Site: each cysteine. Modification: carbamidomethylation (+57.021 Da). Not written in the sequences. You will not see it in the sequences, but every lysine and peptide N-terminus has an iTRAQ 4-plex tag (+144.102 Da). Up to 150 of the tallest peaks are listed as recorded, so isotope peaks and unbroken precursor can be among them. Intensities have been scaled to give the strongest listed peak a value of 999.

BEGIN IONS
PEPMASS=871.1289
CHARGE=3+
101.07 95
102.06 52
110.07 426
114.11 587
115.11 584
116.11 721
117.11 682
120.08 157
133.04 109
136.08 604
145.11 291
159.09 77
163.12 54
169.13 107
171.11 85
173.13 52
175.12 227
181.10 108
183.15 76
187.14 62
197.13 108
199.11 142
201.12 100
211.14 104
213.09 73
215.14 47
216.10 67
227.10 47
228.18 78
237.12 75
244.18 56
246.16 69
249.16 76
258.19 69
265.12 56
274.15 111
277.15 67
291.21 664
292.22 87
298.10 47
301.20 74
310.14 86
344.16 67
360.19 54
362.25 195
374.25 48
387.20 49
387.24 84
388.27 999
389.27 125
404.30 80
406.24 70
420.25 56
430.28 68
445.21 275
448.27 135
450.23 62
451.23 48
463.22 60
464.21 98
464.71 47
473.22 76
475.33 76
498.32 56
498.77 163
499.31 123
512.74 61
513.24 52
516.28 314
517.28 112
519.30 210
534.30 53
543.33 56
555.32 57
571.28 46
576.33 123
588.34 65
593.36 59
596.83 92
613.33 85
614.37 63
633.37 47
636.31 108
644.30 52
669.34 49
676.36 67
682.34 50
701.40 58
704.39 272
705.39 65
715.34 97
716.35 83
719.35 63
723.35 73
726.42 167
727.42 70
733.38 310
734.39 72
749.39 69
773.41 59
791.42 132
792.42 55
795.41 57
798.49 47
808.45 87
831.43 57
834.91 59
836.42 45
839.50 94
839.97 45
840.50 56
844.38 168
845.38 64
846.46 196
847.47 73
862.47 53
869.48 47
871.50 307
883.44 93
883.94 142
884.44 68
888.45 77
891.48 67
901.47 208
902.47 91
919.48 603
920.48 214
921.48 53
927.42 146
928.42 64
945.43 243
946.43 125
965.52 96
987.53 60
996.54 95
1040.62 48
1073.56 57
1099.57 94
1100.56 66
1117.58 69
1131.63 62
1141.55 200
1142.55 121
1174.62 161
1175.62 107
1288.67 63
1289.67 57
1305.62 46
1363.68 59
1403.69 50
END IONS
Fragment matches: y1 +K = 291.21; y2 +P = 388.27; y4 +CQ = 676.36; y5 +G = 733.38; y6 +L = 846.46; y9 +ATI = 1131.63; b1 +V = 244.18; b2 +G = 301.20; b3 +F = 448.27; b4 +A = 519.30; b5 +G = 576.33; b6 +Q = 704.39; b7 +S = 791.42; b8 +Q = 919.48; b10 +PT = 1117.58; y3-H2O = 498.32; y19-H2O²⁺ = 1073.56; b7-H2O = 773.41; b8-H2O = 901.47; b10-H2O = 1099.57; b12-H2O = 1363.68; a8 = 891.48; internal VA = 171.11; internal TV-CO = 173.13; internal PT-H2O = 181.10; internal TI-CO = 187.14; internal TI-H2O = 197.13; internal PT = 199.11; internal TV = 201.12; internal TI = 215.14; internal QS = 216.10; internal TY-CO = 237.12; internal TY = 265.12; internal PTYT = 463.22; imm(Q) = 101.07; imm(F) = 120.08; imm(C(cam)) = 133.04; imm(Y) = 136.08; intact tag = 145.11; tag reporter = 114.11; tag reporter = 115.11; tag reporter = 116.11; tag reporter = 117.11; y1+i = 292.22; y2+i = 389.27; b6+i = 705.39; y5+i = 734.39; b7+i = 792.42; y6+i = 847.47; b8-H2O+i = 902.47; b8+i = 920.48; b8+2i = 921.48; b10-H2O+i = 1100.56
Best hit: VGFAGQSQPTYTVATILGCQPK, 99%
Modifications: only the fixed ones | Molecular formula: C111[13C]6H187N29[15N]2O34S | Error: -2.7 ppm | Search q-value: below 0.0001 | Protein match: Actin-like protein 9 (Actl9, Q8CG27) | Residues: 62-83 | Species: Mus musculus | Precursor neutral mass: 2610.365 Da

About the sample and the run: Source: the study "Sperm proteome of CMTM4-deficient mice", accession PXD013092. The specimen is from Mus musculus. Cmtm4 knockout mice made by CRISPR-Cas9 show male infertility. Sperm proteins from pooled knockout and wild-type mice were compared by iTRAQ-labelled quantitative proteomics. Sample details: material: sperm; itraq mix: Cmtm4 knockout and wild type. Peptides were produced with trypsin as the protease. Measured on Q Exactive.